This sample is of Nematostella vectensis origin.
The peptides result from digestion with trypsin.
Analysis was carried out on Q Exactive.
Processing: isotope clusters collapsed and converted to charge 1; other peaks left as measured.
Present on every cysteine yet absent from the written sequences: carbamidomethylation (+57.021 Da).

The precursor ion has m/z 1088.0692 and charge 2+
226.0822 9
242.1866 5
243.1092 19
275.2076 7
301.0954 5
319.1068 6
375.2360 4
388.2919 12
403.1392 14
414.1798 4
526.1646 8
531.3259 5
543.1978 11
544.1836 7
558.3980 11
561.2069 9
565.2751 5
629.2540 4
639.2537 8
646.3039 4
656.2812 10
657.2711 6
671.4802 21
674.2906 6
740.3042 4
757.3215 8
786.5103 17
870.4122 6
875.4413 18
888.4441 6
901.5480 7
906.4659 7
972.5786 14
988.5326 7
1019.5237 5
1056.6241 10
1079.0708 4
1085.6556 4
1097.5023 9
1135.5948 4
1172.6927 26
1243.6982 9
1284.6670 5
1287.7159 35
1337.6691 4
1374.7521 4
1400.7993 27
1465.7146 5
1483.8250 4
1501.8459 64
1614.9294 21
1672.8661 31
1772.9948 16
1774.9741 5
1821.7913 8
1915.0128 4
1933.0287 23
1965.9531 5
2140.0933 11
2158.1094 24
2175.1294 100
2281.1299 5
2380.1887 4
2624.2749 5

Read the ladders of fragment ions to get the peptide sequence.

Precursor m/z 1088.0692 at 2+ works out to 2174.124 Da neutral mass.

y series read C-terminus first; origin at water plus a proton (19.018):
y2 275.2076: +256.1898 = possibly K + K
y3 388.2919: +113.0843 = L/I
y5 558.3980: +170.1061 = maybe A + V, or G + L/I; order not shown
y6 671.4802: +113.0822 = L/I
y7 786.5103: +115.0301 = D
y 972.5786: +186.0683 = maybe W, or A + D, or E + G; order not shown
y 1085.6556: +113.0770 = L/I
y 1172.6927: +87.0371 = S
y 1287.7159: +115.0232 = D
y 1400.7993: +113.0834 = L/I
y 1501.8459: +101.0466 = T
y 1614.9294: +113.0835 = L/I
y 1772.9948: +158.0654 = maybe A + S, or G + T; order not shown
y 1933.0287: +160.0339 = C(+57.02)
Subtracting the last y ion from MH+: 242.10 = maybe N + Q; order not shown

The b-ion series, read from the N-terminus, with a start of 1.007 (one proton):
b2 243.1092: +242.1019 = maybe N + Q; order not shown
b3 403.1392: +160.0300 = C(+57.02)
b5 561.2069: +158.0677 = maybe A + S, or G + T; order not shown
b6 674.2906: +113.0837 = L/I

These steps get as far as <242.1019>C<158.0677>LTLDSL<186.0683>DL<170.1061>L<256.1898>, leaving the gaps open. Read L as L or I.

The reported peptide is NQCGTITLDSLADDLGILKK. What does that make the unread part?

NQ weighs 242.102, for the gap of 242.1019.
GT weighs 158.069, for the gap of 158.0677.
AD weighs 186.064, for the gap of 186.0683.
GI weighs 170.106, for the gap of 170.1061.
KK weighs 256.190, for the gap of 256.1898.
Calculated mass 2174.125 Da; observed 2174.124 Da.

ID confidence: 0.99
Peak labels:
  226.0822 b2-17
  242.1866 internal LK
  243.1092 b2
  275.2076 y2
  301.0954 internal CGT-18
  319.1068 internal CGT
  388.2919 y3
  403.1392 b3
  543.1978 b5-18
  544.1836 b5-17
  558.3980 y5
  561.2069 b5
  656.2812 b6-18
  657.2711 b6-17
  671.4802 y6
  674.2906 b6
  786.5103 y7
  870.4122 b8-18
  972.5786 y9
  1079.0708 prec-18^2
  1085.6556 y10
  1172.6927 y11
  1287.7159 y12
  1400.7993 y13
  1483.8250 y14-18
  1501.8459 y14
  1614.9294 y15
  1772.9948 y17
  1915.0128 y18-18
  1933.0287 y18
  2175.1294 prec